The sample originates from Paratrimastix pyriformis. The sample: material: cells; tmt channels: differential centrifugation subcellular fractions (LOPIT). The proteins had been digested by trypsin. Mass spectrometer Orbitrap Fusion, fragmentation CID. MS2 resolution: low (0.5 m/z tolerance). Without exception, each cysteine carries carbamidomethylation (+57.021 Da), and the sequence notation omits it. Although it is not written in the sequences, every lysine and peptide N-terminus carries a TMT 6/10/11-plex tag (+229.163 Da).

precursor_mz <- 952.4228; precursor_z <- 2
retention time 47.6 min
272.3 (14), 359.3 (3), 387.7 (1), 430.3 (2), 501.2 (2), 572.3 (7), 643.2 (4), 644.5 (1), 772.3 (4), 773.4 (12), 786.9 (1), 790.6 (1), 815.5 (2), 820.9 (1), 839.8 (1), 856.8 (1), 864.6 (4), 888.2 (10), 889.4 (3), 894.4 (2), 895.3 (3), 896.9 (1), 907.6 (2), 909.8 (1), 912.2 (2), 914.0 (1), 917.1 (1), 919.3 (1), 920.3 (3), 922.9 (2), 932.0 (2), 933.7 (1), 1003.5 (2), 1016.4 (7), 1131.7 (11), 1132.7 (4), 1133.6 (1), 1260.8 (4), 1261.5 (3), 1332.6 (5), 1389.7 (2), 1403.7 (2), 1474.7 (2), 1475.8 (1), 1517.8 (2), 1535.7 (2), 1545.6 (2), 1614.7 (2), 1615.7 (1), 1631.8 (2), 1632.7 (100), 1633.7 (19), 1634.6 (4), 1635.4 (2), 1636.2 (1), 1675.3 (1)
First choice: EAAAAEEDDEEQDPR
Estimated probability: 99%
PTMs: only the fixed ones
Formula: C73[13C]4H119N20[15N]O35
Calculated mass: 1902.8282 Da
Matched intensity: 73%
Bond coverage: 9 of 14
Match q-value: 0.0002
Observed mass: 1902.831 Da
Order not shown by the fragments: E7-D8, Q12-D13, P14-R15
Fragment ions:
y2+	272.3
b1+	359.3
b4+	572.3
b5+	643.2
b6+	772.3
y6+	773.4
y7+	888.2
y7+ 13C	889.4
b8+	1016.4
b9+	1131.7
b10+	1260.8
y11+	1332.6
b11+	1389.7
b13+	1632.7
b13+ 13C	1633.7